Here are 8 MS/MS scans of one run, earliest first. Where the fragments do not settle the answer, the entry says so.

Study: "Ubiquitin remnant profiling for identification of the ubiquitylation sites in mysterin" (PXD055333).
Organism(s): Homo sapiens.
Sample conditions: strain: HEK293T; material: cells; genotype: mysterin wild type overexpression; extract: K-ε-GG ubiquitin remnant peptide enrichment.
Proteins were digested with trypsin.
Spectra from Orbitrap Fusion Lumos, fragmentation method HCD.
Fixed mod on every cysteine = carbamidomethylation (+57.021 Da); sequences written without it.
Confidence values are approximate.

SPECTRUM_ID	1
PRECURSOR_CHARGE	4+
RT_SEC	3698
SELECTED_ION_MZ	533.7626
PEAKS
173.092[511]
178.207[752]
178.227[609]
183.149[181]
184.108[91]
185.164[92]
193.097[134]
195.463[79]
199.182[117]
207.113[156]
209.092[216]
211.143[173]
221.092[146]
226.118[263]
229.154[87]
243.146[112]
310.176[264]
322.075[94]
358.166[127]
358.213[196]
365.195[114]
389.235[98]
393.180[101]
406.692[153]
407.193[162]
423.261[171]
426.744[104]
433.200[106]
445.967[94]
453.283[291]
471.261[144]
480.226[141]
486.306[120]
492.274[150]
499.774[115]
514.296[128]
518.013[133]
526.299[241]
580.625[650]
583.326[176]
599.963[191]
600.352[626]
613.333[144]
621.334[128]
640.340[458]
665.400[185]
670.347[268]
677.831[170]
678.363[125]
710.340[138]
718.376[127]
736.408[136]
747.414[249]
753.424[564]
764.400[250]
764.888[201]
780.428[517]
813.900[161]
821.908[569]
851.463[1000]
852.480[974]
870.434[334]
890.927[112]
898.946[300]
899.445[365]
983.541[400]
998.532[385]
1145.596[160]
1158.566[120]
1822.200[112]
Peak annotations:
389.235: y3
526.299: y4
640.340: y5
753.424: y6
852.480: y7
426.744: y7^2
983.541: y8
492.274: y8^2
613.333: y9^2
764.400: y12^2
821.908: y13^2
870.434: y14^2
580.625: y14^3
898.946: y15^2
173.092: b2
393.180: b4
736.408: y6-17
365.195: internal INH
899.445: y15^2 M+1
Top hit: TAYGPN[+0.9840]GMNK[+114.0429]MVINHLEK, 75%; alternatively TAYGPNGMN[+0.9840]K[+114.0429]MVINHLEK, 15%
Taxon: Homo sapiens

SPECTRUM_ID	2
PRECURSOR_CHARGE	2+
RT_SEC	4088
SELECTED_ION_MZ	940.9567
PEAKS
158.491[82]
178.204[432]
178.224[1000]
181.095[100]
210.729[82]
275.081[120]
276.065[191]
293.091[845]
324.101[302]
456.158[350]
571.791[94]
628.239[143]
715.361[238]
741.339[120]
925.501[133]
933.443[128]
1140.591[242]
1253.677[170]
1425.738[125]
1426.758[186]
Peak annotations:
293.091: y2
456.158: y3
628.239: y5
715.361: b5
925.501: b7
1140.591: b9
1253.677: b10
275.081: y2-18
276.065: y2-17
324.101: internal YC
Top hit: LTK[+114.0429]EEPLSQITAYCN, 90%
Taxon: Homo sapiens; Order not fixed by the main ion series: L1-E5, P6-L7, S8-Q9, T11-A12, C14-N15

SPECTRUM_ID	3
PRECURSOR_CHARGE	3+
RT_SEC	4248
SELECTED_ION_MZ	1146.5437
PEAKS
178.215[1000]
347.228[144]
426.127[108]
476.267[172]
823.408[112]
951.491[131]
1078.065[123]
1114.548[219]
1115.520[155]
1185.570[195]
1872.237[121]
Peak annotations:
347.228: y3
476.267: y4
823.408: y7
951.491: y8
1114.548: y9
1185.570: y10
Top hit: YLSEVASGDNK[+114.0429]QTTVSNSQQAYQEAFEISK picked at isotope +1, 60%

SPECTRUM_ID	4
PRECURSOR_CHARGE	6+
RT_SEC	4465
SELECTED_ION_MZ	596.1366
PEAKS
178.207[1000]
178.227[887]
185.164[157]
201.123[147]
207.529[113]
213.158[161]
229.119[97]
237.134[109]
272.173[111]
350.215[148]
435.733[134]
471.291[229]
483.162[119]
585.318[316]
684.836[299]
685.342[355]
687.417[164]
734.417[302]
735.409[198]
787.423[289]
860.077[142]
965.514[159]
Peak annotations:
471.291: y4
684.836: y12^2
237.134: b2
350.215: b3
734.417: b7
965.514: b16^2
685.342: y12^2 M+1
Top hit: VHLVGIDIFTGKK[+114.0429]YEDICPSTHNM[+15.9949]DVPNIK picked at isotope +1, 30%; alternatively VHLVGIDIFTGK[+114.0429]KYEDICPSTHNM[+15.9949]DVPNIK picked at isotope +1, 30%

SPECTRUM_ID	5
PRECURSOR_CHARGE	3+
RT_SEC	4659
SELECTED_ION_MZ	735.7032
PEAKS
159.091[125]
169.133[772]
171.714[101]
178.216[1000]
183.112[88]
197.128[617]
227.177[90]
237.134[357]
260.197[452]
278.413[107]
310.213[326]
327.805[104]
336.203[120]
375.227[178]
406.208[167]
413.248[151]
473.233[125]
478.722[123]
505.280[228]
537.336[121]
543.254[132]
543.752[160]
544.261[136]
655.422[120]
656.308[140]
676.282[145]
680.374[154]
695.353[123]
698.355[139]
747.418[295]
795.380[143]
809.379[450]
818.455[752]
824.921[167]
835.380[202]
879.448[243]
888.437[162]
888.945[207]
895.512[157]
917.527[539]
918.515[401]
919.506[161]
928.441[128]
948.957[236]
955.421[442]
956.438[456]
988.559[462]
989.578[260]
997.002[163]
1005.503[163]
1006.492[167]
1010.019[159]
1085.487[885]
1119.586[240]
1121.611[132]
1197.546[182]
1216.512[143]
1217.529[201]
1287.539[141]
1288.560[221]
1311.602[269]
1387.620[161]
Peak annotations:
406.208: y3
505.280: y4
747.418: y5
818.455: y6
917.527: y7
988.559: y8
1119.586: y9
698.355: y11^2
237.134: b2
336.203: b3
809.379: b7
956.438: b8
478.722: b8^2
1085.487: b9
543.254: b9^2
1216.512: b10
413.248: internal VAK[+114.0429]
543.752: b9^2 M+1
Top hit: VHVTQEDFEMAVAK[+114.0429]VMQK picked at isotope +1, 99%
Taxon: Homo sapiens; Order not fixed by the main ion series: V1-H2, T4-D7, M16-K18

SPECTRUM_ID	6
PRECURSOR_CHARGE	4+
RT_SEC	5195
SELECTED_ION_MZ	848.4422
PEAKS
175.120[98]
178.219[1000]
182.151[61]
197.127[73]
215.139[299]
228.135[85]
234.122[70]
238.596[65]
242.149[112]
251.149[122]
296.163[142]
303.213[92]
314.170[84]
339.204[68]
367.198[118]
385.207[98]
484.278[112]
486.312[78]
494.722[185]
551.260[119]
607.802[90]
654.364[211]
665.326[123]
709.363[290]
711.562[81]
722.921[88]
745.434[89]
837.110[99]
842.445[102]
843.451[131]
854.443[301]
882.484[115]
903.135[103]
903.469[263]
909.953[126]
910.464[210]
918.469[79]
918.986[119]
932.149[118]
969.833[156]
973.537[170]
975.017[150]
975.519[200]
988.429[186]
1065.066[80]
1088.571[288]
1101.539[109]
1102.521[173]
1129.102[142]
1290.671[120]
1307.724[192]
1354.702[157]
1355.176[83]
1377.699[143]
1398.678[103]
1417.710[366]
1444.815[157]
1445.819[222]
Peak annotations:
175.120: y1
745.434: y5
882.484: y6
1307.724: y10
654.364: y10^2
854.443: y14^2
918.469: y15^2
975.017: y16^2
1088.571: y18^2
988.429: b8
494.722: b8^2
551.260: b9^2
607.802: b10^2
909.953: y15-17^2
975.519: y16^2 M+1
Top hit: QTNHCYIAILNIIQGEVDPTQVHK[+114.0429]SLQR picked at isotope +1, 90%
Order not fixed by the main ion series: Q1-A8, N11-I12, G15-D18, P19-V22, K24-Q27

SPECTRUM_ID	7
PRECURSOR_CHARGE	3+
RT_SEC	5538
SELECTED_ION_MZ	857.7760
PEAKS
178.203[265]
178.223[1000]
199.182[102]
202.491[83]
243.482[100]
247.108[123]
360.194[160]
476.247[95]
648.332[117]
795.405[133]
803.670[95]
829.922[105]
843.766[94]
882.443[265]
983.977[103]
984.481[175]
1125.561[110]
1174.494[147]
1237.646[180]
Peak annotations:
476.247: y4
648.332: y6
795.405: y7
882.443: y8
1237.646: y10
983.977: y17^2
247.108: b2-18
360.194: b3-18
984.481: y17^2 M+1
Top hit: YTLLLGQDENSVIK[+114.0429]SFTASVDR picked at isotope +1, 90%
Taxon: Homo sapiens; Order not fixed by the main ion series: Y1-L5, G6-V12, I13-K14, T17-A18, S19-R22

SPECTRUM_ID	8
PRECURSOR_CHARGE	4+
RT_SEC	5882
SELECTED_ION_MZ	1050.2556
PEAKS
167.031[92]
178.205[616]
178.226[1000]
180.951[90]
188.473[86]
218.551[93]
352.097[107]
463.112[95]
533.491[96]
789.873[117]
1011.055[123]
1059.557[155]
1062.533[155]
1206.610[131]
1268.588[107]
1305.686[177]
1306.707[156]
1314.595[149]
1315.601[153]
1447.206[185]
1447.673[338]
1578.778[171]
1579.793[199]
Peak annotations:
1062.533: y7
1578.778: y12
789.873: y12^2
1059.557: b10
1206.610: b11
1305.686: b12
1579.793: y12 M+1
Top hit: KIGYNPDTVAFVPISGWNGDNMLEPSANM[+15.9949]PWFK[+114.0429]GWK picked at isotope +1, 45%; alternatively KIGYNPDTVAFVPISGWNGDNM[+15.9949]LEPSANMPWFK[+114.0429]GWK picked at isotope +1, 5%